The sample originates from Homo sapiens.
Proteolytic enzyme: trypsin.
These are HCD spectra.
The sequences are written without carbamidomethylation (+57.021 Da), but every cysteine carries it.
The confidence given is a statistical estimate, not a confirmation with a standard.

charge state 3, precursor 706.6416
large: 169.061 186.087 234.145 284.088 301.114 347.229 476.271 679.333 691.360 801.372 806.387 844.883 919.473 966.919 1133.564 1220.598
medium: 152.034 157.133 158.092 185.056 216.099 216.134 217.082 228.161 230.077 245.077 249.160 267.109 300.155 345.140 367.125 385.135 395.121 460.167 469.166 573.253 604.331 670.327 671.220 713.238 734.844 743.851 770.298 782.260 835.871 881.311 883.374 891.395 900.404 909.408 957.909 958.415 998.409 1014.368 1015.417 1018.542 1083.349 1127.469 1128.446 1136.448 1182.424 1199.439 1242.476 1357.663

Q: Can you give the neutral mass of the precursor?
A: Neutral mass = 3 × (m/z − 1.00728) = 2116.903 Da.

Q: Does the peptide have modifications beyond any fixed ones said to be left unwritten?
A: Yes, this peptide has deamidation on N6.

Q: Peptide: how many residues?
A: A total of 19 residues.

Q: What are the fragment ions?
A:
ion	m/z
a2	158.092
b2-17	169.061
b2	186.087
SQ internal	216.099
y2-18	216.134
ES internal	217.082
ND internal	230.077
y2	234.145
DE internal	245.077
EH internal	267.109
b3-17	284.088
b3	301.114
SQE internal	345.140
y3	347.229
DSQE internal	460.167
SN(+0.98)EH internal	469.166
y4	476.271
y5	604.331
y12-18(2+)	670.327
y12(2+)	679.333
y6	691.360
y13-18(2+)	734.844
y13(2+)	743.851
y14(2+)	801.372
y7	806.387
y15-18(2+)	835.871
y15(2+)	844.883
y16-18(2+)	900.404
y16(2+)	909.408
y8	919.473
y17-18(2+)	957.909
y17-18(2+) 13C	958.415
y17(2+)	966.919
y9	1018.542
b10-17	1083.349
y10	1133.564
b11-17	1182.424
b11	1199.439
y11	1220.598
y12	1357.663

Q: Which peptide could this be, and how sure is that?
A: ANDESN(+0.98)EHSDVIDSQELSK
Estimated probability: 0.98
Other possibilities: nothing close

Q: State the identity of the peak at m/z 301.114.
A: That peak, m/z 301.114, is b3: the first 3 residues (AND), charge 1+.

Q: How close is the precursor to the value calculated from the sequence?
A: Computed m/z 706.6417, giving -0.1 ppm error.

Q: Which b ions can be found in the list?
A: b2, b3 and b11.

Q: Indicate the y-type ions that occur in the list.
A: y2, y3, y4, y5, y6, y7, y8, y9, y10, y11, y12, y13, y14, y15, y16 and y17.